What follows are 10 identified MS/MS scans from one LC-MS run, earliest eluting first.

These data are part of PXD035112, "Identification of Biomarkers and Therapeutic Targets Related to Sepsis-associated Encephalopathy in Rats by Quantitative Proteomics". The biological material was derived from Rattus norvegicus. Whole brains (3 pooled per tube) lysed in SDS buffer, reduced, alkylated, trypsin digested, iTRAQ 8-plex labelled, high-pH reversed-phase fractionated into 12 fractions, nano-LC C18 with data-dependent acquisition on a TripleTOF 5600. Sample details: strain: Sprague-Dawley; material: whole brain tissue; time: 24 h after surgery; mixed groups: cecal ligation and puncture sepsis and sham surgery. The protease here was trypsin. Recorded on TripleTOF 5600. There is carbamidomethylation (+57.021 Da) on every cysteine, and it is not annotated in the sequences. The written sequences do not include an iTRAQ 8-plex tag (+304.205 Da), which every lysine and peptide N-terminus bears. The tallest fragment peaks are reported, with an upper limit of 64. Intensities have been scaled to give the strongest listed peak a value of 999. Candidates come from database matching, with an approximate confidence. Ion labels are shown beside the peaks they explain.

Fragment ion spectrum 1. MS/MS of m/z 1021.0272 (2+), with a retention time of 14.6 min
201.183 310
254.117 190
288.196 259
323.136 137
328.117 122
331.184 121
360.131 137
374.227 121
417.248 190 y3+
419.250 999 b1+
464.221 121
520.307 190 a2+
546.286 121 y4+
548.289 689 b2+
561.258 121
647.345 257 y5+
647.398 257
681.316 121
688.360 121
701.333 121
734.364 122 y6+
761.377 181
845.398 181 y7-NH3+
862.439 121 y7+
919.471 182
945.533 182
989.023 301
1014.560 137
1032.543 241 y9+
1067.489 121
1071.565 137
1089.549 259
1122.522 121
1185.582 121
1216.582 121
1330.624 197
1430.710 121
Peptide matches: {"NEVNTM(ox)LGQSTEELR": "99%"}
PTMs: oxidation on M6 | Matched intensity: 41% | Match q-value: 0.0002 | Order taken from the database: V3-M6, L7-G8, E13-R15

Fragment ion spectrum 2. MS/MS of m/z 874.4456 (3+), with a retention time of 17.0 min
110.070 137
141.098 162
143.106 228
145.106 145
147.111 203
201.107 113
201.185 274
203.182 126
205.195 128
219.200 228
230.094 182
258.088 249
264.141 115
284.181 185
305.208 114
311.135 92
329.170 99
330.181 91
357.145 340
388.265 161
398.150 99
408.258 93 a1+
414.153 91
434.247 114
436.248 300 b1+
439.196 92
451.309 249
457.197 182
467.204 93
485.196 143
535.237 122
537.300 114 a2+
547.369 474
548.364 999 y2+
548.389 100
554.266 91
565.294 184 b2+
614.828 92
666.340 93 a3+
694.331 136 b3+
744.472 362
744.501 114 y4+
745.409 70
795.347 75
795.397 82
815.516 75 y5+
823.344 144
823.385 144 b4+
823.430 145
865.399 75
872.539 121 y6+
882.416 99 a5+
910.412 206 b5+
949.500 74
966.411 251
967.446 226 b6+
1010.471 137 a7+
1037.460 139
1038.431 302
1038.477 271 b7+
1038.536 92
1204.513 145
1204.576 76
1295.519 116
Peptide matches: {"MEEESGAPCVPSGNGAPVPK": "99%"}
PTMs: only the fixed ones | Matched intensity: 31% | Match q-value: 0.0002 | Protein's organism: Rattus norvegicus | Order taken from the database: P8-N14, P17-V18, P19-K20

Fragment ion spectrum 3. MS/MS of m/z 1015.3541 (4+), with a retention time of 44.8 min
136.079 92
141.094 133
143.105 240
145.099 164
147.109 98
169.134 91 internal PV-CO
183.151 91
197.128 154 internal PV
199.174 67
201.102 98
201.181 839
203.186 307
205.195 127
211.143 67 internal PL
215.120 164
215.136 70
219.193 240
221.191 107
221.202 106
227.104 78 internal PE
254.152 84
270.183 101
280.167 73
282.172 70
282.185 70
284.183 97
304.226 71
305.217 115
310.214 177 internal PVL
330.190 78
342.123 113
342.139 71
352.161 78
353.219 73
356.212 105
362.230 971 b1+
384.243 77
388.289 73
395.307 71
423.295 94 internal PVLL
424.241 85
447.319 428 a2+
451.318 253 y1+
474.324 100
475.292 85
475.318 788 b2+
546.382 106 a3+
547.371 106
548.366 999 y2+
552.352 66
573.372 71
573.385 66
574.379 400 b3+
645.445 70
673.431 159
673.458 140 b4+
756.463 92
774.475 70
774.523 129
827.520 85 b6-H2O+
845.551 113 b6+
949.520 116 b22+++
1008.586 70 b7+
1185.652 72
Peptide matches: {"GIVVTAYSPLGSPDRPSAKPEDPVLLEIPK": "90%"}
PTMs: only the fixed ones | Matched intensity: 48% | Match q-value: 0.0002 | Order taken from the database: T5-A6, S8-D22, P23-I28

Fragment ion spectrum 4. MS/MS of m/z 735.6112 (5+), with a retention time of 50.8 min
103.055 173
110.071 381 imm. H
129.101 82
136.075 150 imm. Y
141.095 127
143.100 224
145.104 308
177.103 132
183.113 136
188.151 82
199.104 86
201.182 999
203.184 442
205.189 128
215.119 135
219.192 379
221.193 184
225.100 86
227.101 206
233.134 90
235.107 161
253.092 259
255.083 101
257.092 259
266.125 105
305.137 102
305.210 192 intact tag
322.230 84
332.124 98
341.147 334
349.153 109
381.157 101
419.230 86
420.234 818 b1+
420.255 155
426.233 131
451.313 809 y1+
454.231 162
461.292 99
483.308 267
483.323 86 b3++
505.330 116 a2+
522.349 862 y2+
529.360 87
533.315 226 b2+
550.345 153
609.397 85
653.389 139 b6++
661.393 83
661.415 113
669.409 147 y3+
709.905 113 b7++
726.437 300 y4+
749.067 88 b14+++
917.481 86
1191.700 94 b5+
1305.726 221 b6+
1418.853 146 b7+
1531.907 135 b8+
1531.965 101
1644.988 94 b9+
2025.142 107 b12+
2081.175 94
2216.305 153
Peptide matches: {"DLKPENLLIDHQGYIQVTDFGFAK": "98%"}
PTMs: only the fixed ones | Matched intensity: 41% | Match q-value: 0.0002 | Protein's organism: Rattus norvegicus | Order taken from the database: P4-E5, D10-Q12, G13-Y14, I15-F20

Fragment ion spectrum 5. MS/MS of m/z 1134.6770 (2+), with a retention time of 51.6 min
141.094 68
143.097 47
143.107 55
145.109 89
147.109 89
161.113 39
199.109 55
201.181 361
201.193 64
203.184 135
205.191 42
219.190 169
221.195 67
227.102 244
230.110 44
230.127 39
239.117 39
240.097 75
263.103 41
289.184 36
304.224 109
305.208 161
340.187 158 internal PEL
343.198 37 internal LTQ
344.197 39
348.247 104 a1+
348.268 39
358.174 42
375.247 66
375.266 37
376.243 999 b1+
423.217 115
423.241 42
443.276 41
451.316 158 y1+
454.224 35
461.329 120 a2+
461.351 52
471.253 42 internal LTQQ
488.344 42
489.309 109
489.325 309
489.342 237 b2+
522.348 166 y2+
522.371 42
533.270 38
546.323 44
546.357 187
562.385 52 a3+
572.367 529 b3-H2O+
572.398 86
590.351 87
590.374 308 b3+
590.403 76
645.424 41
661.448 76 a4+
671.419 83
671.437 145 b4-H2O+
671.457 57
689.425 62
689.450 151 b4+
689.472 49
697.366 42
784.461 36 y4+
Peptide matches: {"ALTVPELTQQVFDAK": "99%"}
PTMs: only the fixed ones | Matched intensity: 46% | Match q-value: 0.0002 | Protein's organism: Rattus norvegicus | Order taken from the database: P5-V11, F12-D13

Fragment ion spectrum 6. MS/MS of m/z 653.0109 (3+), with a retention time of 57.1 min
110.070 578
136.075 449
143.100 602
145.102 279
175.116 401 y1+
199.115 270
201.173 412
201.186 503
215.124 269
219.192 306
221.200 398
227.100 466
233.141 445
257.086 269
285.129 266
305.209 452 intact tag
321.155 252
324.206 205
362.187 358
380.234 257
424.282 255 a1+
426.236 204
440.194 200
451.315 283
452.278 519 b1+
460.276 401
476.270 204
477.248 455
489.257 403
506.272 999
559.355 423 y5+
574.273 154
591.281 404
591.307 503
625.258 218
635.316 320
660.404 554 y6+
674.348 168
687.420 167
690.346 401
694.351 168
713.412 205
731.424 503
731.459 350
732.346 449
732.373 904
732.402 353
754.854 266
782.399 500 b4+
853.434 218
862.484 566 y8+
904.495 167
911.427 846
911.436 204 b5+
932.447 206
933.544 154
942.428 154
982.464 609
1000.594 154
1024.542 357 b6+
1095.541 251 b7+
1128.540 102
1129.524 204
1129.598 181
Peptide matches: {"FSNEEIAMATVTALR": "99%"}
PTMs: only the fixed ones | Matched intensity: 20% | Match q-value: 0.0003 | Order taken from the database: S2-E4, M8-A9, V11-L14

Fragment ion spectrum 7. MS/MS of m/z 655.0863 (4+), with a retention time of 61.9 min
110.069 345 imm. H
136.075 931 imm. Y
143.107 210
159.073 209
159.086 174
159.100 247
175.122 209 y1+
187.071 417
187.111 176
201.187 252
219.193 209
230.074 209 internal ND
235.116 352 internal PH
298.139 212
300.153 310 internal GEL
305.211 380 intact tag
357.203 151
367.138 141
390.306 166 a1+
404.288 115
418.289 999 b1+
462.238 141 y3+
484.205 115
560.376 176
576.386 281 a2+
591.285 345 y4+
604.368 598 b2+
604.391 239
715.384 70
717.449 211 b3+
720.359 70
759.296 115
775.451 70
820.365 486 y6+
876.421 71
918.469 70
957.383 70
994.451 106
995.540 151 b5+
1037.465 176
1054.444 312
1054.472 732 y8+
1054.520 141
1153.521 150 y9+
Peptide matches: {"IWIYDVGELAVPHNDEWTR": "99%"}
PTMs: only the fixed ones | Matched intensity: 62% | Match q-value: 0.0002 | Order taken from the database: Y4-D5, V6-A10, P12-H13, N14-D15, W17-T18

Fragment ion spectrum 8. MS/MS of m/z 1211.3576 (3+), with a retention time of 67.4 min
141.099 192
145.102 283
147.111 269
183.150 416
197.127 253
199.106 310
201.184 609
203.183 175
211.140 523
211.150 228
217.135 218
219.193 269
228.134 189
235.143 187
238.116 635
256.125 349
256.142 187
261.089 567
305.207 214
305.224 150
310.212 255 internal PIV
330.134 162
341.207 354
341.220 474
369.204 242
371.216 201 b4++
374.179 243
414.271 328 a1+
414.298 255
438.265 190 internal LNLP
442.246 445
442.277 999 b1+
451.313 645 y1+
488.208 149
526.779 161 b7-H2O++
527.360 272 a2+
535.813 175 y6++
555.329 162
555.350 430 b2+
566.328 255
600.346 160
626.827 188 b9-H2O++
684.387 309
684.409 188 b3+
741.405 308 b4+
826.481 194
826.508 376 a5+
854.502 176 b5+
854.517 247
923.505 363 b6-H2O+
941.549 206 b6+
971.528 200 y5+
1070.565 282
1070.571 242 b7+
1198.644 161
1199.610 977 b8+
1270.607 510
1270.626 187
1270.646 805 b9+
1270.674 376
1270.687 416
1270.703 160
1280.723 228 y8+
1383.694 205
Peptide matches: {"HLEGLSEEAIMELNLPTGIPIVYELDK": "99%"}
PTMs: only the fixed ones | Matched intensity: 39% | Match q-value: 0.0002 | Protein's organism: Rattus norvegicus | Order taken from the database: I10-I19, P20-I21, Y23-D26

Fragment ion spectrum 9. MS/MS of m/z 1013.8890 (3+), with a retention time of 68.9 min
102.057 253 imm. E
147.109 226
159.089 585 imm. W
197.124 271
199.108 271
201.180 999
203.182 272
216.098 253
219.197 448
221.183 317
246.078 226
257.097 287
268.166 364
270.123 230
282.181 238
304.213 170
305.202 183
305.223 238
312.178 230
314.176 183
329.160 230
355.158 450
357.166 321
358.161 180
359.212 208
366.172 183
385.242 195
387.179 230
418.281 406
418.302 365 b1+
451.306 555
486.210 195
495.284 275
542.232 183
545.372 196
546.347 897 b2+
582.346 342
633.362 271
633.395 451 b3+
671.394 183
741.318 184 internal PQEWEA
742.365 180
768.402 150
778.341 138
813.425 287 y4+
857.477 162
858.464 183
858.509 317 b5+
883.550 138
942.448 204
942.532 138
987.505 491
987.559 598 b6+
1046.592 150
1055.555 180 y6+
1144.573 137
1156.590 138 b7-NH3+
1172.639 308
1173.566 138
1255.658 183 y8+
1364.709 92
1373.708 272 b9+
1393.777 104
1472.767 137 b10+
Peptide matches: {"IQSPQEWEAVQALTVLEACMK": "99%"}
PTMs: only the fixed ones | Matched intensity: 28% | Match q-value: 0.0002 | Order taken from the database: P4-Q5, W7-A9, Q11-L13, T14-V15, L16-E17, A18-K21

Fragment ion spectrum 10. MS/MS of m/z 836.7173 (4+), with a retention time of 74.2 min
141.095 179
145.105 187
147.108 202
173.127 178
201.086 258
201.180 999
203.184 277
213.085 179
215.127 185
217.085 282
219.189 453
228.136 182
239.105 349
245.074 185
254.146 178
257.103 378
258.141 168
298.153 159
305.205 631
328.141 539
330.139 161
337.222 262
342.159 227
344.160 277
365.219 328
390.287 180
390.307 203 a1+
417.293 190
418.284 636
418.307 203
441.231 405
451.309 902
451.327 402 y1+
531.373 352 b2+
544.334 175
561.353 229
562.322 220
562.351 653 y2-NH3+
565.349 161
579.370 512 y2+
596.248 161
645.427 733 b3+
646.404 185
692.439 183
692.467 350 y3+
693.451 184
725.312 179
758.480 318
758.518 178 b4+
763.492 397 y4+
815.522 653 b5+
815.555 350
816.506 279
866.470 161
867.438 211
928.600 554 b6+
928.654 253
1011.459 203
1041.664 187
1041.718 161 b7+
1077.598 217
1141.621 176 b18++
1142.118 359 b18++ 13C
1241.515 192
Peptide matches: {"LLNLGLITESQAHTLEDEVAEALQK": "90%"}
PTMs: only the fixed ones | Matched intensity: 29% | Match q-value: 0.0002 | Protein's organism: Rattus norvegicus | Order taken from the database: L1-L2, T8-E18, V19-E21